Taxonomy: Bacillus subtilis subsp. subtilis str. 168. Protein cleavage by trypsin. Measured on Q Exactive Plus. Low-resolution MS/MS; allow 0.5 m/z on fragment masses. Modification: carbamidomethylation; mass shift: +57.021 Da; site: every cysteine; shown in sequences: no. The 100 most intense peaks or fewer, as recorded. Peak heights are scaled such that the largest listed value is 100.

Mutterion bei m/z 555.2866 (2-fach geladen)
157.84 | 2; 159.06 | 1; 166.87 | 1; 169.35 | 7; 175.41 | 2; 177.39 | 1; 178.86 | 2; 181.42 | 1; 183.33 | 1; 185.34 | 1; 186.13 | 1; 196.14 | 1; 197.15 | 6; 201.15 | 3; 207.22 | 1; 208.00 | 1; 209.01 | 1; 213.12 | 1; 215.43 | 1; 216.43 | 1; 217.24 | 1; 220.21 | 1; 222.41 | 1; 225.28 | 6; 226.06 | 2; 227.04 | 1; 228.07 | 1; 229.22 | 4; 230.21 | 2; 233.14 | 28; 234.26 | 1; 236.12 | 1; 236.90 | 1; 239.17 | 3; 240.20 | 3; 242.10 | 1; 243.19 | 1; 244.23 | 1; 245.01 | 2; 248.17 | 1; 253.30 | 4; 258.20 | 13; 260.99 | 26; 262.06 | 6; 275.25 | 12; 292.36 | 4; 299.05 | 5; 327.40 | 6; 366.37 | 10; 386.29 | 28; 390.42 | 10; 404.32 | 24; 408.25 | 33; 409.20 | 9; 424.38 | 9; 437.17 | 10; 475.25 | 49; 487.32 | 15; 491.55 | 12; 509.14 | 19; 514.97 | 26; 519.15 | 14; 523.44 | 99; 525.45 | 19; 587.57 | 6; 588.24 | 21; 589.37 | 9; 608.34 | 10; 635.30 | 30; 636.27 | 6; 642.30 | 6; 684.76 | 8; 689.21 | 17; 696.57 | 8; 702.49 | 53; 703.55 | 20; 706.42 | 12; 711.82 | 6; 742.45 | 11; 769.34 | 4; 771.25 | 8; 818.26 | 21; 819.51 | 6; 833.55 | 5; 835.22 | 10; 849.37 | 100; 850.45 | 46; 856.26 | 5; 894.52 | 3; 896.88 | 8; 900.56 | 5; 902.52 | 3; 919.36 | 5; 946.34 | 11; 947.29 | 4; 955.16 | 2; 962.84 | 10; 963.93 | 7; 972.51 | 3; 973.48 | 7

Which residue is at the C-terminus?
Lysine (K)

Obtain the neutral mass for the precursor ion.
Multiplying (m/z − 1.00728) by 2 gives a neutral mass of 1108.559 Da.

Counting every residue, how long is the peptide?
It has 9 residues.

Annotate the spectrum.
y2 275.25, y3 404.32, y4 475.25, y5 588.24, y6 702.49, y7 849.37, b2 260.99, b3 408.25, b5 635.30, b6 706.42, y2-NH3 258.20, y3-H2O 386.29, b6-NH3 689.21, b7-NH3 818.26, b8-NH3 946.34, a2 233.14, b3 M+1 409.20, y5 M+1 589.37, b5 M+1 636.27, y6 M+1 703.55, y7 M+1 850.45, b8-NH3 M+1 947.29

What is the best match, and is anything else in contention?
M[+15.9949]LFNLAEQK
Chance of being right: 99%
Alternative assignments: none

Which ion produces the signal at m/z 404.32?
The ion observed at m/z 404.32 is y3. It represents the last 3 residues (EQK), charge 1+.